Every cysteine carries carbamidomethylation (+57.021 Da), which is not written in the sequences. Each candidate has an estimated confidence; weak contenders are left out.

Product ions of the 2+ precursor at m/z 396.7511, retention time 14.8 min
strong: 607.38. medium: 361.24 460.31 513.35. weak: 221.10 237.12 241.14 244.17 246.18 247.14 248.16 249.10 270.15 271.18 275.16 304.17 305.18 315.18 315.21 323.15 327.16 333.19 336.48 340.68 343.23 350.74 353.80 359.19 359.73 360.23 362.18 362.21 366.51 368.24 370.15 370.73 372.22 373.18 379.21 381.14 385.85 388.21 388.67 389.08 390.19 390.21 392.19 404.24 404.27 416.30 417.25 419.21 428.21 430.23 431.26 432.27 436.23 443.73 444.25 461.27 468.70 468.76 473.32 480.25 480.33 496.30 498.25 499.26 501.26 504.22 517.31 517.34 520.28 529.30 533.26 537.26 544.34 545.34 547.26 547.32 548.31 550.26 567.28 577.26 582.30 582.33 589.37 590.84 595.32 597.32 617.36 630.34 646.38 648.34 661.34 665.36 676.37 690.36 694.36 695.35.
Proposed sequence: GKFVITK
Chance of being right: 95%
Modified residues: none | Calculated monoisotopic mass: 791.4905 Da | Error: -3.6 ppm | Share of listed intensity explained: 41% | Bonds covered: 6 of 6 | Measured neutral mass: 791.488 Da | Residues the ladder does not order: none
What each peak is:
y2 248.16
b3-H2O 315.18
b3 333.19
y3-H2O 343.23
y6-NH3 2+ 359.73
internal-FVI 360.23
y3 361.24
y6 2+ 368.24
y4 460.31
internal-FVIT 461.27
b5 545.34
y5-H2O 589.37
y5 607.38
b6 646.38

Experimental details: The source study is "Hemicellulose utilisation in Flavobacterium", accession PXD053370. Species sampled: Flavobacterium sp. F52. Experimental condition: material: whole cells; medium: minimal A medium with glucose. Digested with trypsin. The peptides were measured on Orbitrap Fusion.